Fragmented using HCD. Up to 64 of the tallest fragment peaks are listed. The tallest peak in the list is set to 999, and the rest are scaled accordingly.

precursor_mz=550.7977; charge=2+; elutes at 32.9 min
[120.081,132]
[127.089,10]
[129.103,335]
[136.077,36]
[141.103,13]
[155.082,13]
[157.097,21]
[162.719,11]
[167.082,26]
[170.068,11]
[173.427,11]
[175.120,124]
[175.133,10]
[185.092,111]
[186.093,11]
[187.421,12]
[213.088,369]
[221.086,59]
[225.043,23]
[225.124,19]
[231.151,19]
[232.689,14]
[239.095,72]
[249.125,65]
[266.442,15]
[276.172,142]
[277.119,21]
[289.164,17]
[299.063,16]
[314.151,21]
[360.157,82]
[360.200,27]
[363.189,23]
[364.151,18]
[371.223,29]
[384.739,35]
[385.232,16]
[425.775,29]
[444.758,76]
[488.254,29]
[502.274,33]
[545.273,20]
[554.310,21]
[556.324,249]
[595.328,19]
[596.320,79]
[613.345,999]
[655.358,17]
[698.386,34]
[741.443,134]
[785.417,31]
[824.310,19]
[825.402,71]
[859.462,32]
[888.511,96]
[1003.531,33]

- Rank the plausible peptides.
  PDFKGPVANR
Confidence: very high

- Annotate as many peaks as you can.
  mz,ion
175.120,y_1+
289.164,y_2+
360.200,y_3+
556.324,y_5+
613.345,y_6+
741.443,y_7+
371.223,y_7++
888.511,y_8+
444.758,y_8++
1003.531,y_9+
502.274,y_9++
213.088,b_2+
360.157,b_3+
488.254,b_4+
545.273,b_5+
596.320,y_6-NH3+
185.092,a_2+
127.089,internal GP-CO
155.082,internal GP
276.172,internal FK
120.081,F immonium

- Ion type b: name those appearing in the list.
  b2, b3, b4 and b5.

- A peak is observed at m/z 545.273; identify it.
  m/z 545.273 is labelled b_5+, which refers to the first 5 residues (PDFKG), charge 1+.